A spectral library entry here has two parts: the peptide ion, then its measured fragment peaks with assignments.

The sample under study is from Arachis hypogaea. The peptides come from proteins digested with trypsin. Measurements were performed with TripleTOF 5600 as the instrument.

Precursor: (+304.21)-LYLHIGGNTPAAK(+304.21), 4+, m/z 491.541
[451.316,1000] = y1,
[110.071,812] = imm(H),
[201.182,624],
[694.437,498] = b3,
[581.350,420] = b2,
[522.354,409] = y2,
[136.075,387] = imm(Y),
[219.195,323],
[831.498,293] = b4,
[1172.666,264] = b8,
[440.286,257],
[418.290,256] = b1,
[305.211,246] = whole tag,
[203.184,230],
[440.266,221],
[694.464,210],
[153.107,209],
[581.381,208],
[1022.568,200],
[145.104,185],
[147.110,184],
[418.306,181],
[141.100,172],
[143.099,167],
[1255.698,160] = b9-H2O,
[369.257,153],
[221.195,151],
[593.386,148] = y3,
[1273.716,148] = b9,
[143.109,126],
[1229.700,125],
[564.401,122],
[374.238,121],
[205.193,119],
[831.513,111],
[803.508,110],
[420.240,108],
[374.223,95],
[323.222,95],
[1001.593,95] = b6
How sure: good

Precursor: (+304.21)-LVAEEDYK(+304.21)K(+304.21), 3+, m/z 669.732
[201.181,1000],
[2007.174,834] = prec,
[418.290,745] = b1,
[451.315,586] = y1,
[219.193,461],
[145.103,394],
[203.184,366],
[143.100,324],
[305.208,308] = whole tag,
[517.364,300] = b2,
[205.189,299],
[1702.985,268],
[1702.935,265],
[147.107,249],
[376.242,203],
[221.196,200],
[961.521,191] = b6,
[136.074,189] = imm(Y),
[772.442,167],
[163.111,148],
[390.299,147] = a1,
[523.841,142] = y3^2+,
[141.102,136],
[223.199,135],
[161.109,129],
[588.409,129] = b3,
[141.090,125],
[530.314,120],
[961.490,119],
[517.344,116],
[304.222,113],
[139.084,111],
[159.101,111],
[305.221,102],
[588.390,102],
[614.394,100],
[614.369,93],
[157.097,92],
[1490.818,91] = y7,
[149.117,84]
How sure: firm

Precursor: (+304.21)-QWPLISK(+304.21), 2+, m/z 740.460
[433.271,1000] = b1,
[1480.938,886],
[201.181,505],
[861.548,407],
[619.351,369] = b2,
[219.194,358],
[1175.729,289],
[861.571,286] = y5,
[305.210,239],
[861.591,234],
[1047.646,227] = y6,
[451.308,222],
[451.324,217] = y1,
[538.354,204] = y2,
[591.370,200],
[147.110,189],
[1480.790,177],
[1176.680,164],
[203.183,156],
[942.544,152],
[405.277,147] = a1,
[861.617,147],
[221.193,136],
[145.098,136],
[145.108,136],
[1461.878,121],
[141.094,119],
[724.424,119],
[1008.482,115],
[735.354,110],
[143.103,108],
[163.110,108],
[1158.717,102],
[159.090,101] = imm(W),
[591.343,97],
[1478.805,97],
[643.391,91],
[651.439,91] = y3,
[355.162,90],
[143.112,85]
How sure: firm